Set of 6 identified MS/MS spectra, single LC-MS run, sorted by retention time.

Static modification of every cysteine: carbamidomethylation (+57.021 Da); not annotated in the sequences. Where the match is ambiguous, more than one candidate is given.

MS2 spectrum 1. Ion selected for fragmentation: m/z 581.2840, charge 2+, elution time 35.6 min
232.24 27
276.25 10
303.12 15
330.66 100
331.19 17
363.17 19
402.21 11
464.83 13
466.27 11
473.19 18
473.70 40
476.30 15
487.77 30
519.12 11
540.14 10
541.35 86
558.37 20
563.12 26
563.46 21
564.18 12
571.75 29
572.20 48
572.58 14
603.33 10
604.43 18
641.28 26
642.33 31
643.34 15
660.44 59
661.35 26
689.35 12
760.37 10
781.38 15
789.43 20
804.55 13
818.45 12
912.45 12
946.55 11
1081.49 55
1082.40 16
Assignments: y2 at 232.24 | y3 at 363.17 | y4 at 476.30 | y5 at 604.43 | b5 at 558.37 | b5-NH3 at 541.35 | b7-H2O at 781.38 | b8-H2O at 912.45 | a4 at 402.21 | prec-H2O 2+ at 572.20
First choice: EVSNQQLMGR (good)
Intensity explained: 28%
Backbone bonds with an ion: 4 of 9
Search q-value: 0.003

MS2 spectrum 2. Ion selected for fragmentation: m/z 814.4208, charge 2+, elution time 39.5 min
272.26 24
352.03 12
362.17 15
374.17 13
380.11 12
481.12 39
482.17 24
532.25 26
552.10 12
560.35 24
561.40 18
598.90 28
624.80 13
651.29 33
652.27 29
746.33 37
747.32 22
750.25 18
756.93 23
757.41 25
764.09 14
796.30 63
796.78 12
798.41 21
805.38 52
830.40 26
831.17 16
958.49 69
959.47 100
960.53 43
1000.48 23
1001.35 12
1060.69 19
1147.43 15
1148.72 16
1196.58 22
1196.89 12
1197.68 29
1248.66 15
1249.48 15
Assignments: y8 at 830.40 | y10 at 1000.48 | y15 2+ at 756.93 | b3 at 272.26 | b8 at 798.41 | prec-H2O 2+ at 805.38 | y10 isotope at 1001.35
First choice: DGVKDIAVGNNGQVNK (good)
Intensity explained: 17%
Backbone bonds with an ion: 4 of 15
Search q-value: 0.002

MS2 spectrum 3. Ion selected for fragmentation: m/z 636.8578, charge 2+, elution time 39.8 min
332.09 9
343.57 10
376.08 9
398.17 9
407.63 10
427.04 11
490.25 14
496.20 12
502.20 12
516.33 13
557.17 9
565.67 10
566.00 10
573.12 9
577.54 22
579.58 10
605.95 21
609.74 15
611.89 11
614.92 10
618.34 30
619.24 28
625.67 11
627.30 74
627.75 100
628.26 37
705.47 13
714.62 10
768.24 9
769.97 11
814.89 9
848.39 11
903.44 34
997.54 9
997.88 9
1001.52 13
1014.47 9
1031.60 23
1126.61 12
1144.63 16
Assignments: y4 at 490.25 | y8 at 903.44 | y9 at 1031.60 | y9 2+ at 516.33 | y10 at 1144.63 | b9 at 997.54 | b10 at 1126.61 | y9-NH3 at 1014.47 | prec-H2O 2+ at 627.75
First choice: KLQGINETLEK (firm)
Intensity explained: 33%
Backbone bonds with an ion: 6 of 10
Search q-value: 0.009

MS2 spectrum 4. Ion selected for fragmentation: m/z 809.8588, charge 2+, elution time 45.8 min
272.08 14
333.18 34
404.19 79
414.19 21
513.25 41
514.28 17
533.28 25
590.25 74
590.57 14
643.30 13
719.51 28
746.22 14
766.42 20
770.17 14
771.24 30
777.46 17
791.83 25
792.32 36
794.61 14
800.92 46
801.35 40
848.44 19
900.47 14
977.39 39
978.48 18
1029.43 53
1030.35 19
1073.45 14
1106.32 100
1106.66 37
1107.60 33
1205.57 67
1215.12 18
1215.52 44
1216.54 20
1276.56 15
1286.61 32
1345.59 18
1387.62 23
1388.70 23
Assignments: y3 at 333.18 | y4 at 404.19 | y5 at 533.28 | y6 at 590.25 | y7 at 719.51 | y8 at 848.44 | y9 at 977.39 | y10 at 1106.32 | y11 at 1205.57 | y12 at 1276.56 | b3 at 272.08 | b5 at 414.19 | b6 at 513.25 | b8 at 771.24 | b9 at 900.47 | b10 at 1029.43 | b12 at 1215.52 | b13 at 1286.61 | b14 at 1387.62 | prec-H2O 2+ at 800.92 | b6 isotope at 514.28 | y9 isotope at 978.48 | b10 isotope at 1030.35 | b12 isotope at 1216.54 | b14 isotope at 1388.70
First choice: AEAAAVEEEEGEATGR (firm)
Intensity explained: 73%
Backbone bonds with an ion: 12 of 15
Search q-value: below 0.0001

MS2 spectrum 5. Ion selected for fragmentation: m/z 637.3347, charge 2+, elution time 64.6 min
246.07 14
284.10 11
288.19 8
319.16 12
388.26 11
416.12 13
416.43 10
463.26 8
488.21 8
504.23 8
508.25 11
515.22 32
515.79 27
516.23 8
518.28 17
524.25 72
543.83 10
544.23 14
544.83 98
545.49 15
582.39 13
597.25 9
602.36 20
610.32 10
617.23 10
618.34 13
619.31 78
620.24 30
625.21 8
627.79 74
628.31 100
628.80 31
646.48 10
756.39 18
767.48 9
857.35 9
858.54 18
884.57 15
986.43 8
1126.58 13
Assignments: y2 at 288.19 | y3 at 416.12 | y4 at 515.22 | y6 at 756.39 | y7 at 884.57 | b3 at 319.16 | b5 at 518.28 | b6 at 646.48 | b8 at 858.54 | b9 at 986.43 | a6 at 618.34
First choice: SCAAQQLVQLR (firm)
Intensity explained: 18%
Backbone bonds with an ion: 7 of 10
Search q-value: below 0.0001

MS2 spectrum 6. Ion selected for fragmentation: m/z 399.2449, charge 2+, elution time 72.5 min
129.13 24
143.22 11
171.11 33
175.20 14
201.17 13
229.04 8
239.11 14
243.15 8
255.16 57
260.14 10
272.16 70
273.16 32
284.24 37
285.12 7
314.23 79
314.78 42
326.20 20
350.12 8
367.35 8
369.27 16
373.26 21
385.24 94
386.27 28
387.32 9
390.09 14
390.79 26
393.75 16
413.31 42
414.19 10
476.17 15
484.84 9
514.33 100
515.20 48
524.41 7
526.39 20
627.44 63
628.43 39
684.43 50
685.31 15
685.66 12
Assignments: y1 at 175.20 | y2 at 272.16 | y3 at 385.24 | y4 at 514.33 | y5 at 627.44 | y5 2+ at 314.23 | y6 at 684.43 | b2 at 171.11 | b3 at 284.24 | b4 at 413.31 | b5 at 526.39 | y3-H2O at 367.35 | a2 at 143.22 | y3 isotope at 386.27 | b4 isotope at 414.19 | y6 isotope at 685.31
First choice: LGLELPR (firm)
Intensity explained: 59%
Backbone bonds with an ion: 6 of 6
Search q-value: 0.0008

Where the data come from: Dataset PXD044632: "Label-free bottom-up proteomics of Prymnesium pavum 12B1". Sample organism: Prymnesium parvum. Sample conditions: strain: 12B1; material: lyophilized cell pellet; extract: tryptic peptides (urea/SDS lysate). Peptides were produced with trypsin as the protease. Spectra were acquired by CID fragmentation; the instrument was Orbitrap Fusion. Fragments were measured at unit resolution, so match them within 0.5 m/z.